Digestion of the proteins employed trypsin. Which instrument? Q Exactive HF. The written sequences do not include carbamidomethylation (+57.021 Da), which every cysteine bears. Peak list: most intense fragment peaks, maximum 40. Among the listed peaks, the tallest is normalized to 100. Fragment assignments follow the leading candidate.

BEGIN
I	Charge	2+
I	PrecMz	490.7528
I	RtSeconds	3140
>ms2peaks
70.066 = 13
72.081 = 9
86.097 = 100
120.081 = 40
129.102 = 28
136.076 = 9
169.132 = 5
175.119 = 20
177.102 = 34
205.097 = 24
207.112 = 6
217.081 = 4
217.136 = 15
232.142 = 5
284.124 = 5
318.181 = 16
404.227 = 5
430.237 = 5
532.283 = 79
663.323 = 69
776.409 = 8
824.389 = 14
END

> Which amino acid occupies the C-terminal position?
It is arginine (R).

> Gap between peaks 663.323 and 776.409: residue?
Delta = 113.086; match: leucine or isoleucine (L/I) (residue mass 113.084).

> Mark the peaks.
  86.10 imm(L/I)
  120.08 imm(F)
  175.12 y1
  177.10 a2
  205.10 b2
  232.14 y2
  318.18 b3
  404.23 y4
  532.28 y6
  663.32 y7
  776.41 y8

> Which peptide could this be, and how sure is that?
GFIMGATAGR
Confidence: 0.99
Other contenders: -

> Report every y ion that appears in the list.
y1, y2, y4, y6, y7 and y8.

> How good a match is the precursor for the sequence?
Referenced to the computed m/z of 490.7527, the error is +0.1 ppm.

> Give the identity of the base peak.
m/z 86.097 is due to imm(L/I), that is, the immonium ion of leucine or isoleucine.